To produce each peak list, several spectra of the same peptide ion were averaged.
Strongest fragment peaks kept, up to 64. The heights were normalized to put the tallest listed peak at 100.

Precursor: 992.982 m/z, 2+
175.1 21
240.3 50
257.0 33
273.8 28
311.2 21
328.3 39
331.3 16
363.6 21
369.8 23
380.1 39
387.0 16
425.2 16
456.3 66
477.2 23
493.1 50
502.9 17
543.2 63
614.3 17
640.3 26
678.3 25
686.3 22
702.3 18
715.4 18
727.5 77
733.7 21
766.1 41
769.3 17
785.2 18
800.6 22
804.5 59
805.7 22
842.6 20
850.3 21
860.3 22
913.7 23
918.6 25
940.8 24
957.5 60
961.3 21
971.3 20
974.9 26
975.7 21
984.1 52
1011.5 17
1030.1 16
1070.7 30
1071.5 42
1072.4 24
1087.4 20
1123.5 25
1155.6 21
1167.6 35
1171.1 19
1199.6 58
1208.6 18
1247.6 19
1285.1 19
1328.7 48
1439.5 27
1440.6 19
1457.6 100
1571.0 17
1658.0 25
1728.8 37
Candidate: QQASLEEQNN(deam)DALSPAIR, probability 0.95
Chemical formula: C81H133N25O33 | Protein: Dihydrolipoyllysine-residue succinyltransferase component of 2-oxoglutarate dehydrogenase complex (sucB, P0AFG6) | Protein's organism: Escherichia coli
Identified fragments:
175.1 y1
257.0 b2
311.2 b3-17
328.3 b3
456.3 y4
543.2 y5
640.3 b6-17
727.5 y7
769.3 b7-17
842.6 y8
957.5 y9
984.1 parent-18^2
1011.5 b9-17
1071.5 y10
1072.4 y10 M+1
1199.6 y11
1328.7 y12
1457.6 y13
1728.8 y16

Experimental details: The sample is from Escherichia coli. Fragmentation was done with HCD. The fragment scans are low resolution (about ±0.5 m/z).